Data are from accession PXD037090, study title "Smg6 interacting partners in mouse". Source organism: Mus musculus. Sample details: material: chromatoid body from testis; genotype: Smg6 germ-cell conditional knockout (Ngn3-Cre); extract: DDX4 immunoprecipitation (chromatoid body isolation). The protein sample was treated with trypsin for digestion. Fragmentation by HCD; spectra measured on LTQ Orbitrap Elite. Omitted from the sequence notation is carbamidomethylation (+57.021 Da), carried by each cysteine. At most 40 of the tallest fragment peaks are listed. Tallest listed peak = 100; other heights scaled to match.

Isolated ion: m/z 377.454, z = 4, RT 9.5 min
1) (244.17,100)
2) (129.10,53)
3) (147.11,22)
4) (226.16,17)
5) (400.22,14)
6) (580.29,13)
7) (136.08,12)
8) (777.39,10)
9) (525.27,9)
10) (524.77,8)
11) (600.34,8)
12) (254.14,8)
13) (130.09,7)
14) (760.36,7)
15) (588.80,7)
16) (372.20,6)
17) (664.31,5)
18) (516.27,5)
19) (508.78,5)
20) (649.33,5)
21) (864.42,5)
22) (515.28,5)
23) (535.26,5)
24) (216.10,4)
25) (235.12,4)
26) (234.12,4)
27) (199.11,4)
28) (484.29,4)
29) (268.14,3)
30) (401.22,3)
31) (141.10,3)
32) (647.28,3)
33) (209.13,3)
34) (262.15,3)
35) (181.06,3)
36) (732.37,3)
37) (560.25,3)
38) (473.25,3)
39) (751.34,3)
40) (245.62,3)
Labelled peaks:
y1 +K	147.11
y2 +P	244.17
y5 +GVD	515.28
b2 +SQ	216.10
b3 +R	372.20
b5 +YE	664.31
b6 +S	751.34
b7 +L	864.42
b9++ +KG	525.27
y1-H2O	129.10
y1-NH3	130.09
y2-H2O	226.16
b5-NH3	647.28
b9-H2O++	516.27
internal KGVD	400.22
Imm-Y	136.08
Rank 1: SQRYESLKGVDPK
P(correct): 0.99
Other candidates: nothing close
Molecular formula: C65H107N19O22
Intensity explained: 69%
Bonds covered: 9 of 12
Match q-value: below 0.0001
Order not shown by the fragments: S1-Q2, Y4-E5, V10-D11